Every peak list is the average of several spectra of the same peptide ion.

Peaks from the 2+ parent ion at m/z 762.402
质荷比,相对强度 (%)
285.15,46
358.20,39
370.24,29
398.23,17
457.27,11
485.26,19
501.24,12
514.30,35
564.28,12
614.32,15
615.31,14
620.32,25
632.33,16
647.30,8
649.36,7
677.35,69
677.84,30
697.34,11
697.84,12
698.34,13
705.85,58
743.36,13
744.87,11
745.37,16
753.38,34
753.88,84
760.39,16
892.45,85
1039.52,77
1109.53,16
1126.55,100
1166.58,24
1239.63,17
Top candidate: IGNLSFQSYRPNK
Assignment confidence: 0.99
Other contenders: none close
Modified residues: none
From protein: Cytochrome f (petA, P46617)
Location: 132-144
Taxon: Zea mays
Order not fixed by the main ion series: G2-N3, S8-Y9, P11-K13
Assignments:
- y3, 358.20
- y4, 514.30
- y7, 892.45
- y8, 1039.52
- y9, 1126.55
- y10, 1239.63
- y10^2+, 620.32
- y12^2+, 705.85
- b3, 285.15
- b4, 398.23
- b5, 485.26
- b6, 632.33
- b7, 760.39
- b10, 1166.58
- y9-NH3, 1109.53
- y12-NH3^2+, 697.34
- b6-H2O, 614.32
- b6-NH3, 615.31
- b7-NH3, 743.36
- a4, 370.24
- a5, 457.27
- parent-H2O^2+, 753.38
- parent-NH3^2+, 753.88
- y12-NH3^2+ 13C, 697.84
- y12-NH3^2+ 13C2, 698.34

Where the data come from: The sample under study is from Zea mays. The peptide ions were fragmented by CID.